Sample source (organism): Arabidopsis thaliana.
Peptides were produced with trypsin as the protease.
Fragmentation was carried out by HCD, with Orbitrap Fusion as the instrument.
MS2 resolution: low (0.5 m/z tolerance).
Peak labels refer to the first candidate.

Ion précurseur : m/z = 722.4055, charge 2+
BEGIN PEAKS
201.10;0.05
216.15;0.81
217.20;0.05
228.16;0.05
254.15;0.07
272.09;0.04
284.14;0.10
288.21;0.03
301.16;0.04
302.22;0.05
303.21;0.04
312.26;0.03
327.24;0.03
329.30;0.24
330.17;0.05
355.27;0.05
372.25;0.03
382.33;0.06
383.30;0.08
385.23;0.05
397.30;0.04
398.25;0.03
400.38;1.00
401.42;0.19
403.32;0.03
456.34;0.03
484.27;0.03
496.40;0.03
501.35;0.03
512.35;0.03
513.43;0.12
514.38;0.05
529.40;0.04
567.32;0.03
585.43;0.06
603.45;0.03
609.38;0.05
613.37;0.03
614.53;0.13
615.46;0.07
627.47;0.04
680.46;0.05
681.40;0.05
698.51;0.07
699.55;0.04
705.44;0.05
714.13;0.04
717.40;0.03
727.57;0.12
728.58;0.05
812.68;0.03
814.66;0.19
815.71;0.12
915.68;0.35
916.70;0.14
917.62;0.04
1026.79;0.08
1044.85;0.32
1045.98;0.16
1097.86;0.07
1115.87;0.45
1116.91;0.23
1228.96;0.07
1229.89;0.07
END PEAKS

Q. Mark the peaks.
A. b2 (216.15), b3-NH3 (312.26), b3 (329.30), b4-NH3 (383.30), y4 or b4 (400.38), y5-NH3 (496.40), a5 (501.35), b5-NH3 (512.35), y5 (513.43), y5 isotope (514.38), b5 (529.40), b6-NH3 (613.37), y6 (614.53), b7 (717.40), y7 (727.57), y7 isotope (728.58), y8 (814.66), y8 isotope (815.71), y9 (915.68), y9 isotope (916.70), y10 (1044.85), y10 isotope (1045.98), y11 (1115.87), y11 isotope (1116.91), y12 (1228.96), y12 isotope (1229.89)

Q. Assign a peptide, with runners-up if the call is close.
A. TNIAETSLTIPGVK (confidence 0.99)

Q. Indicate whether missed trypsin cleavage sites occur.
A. Missed sites: 0.

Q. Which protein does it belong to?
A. ATP-dependent RNA helicase DEAH11, chloroplastic (At4g01020, P0CE10), residues 577 to 590; the same sequence is also encoded elsewhere (other genes: 7).

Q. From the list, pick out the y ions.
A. y5, y6, y7, y8, y9, y10, y11 and y12.

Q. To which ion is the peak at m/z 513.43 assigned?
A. m/z 513.43 represents y5, namely the last 5 residues (IPGVK), charge 1+.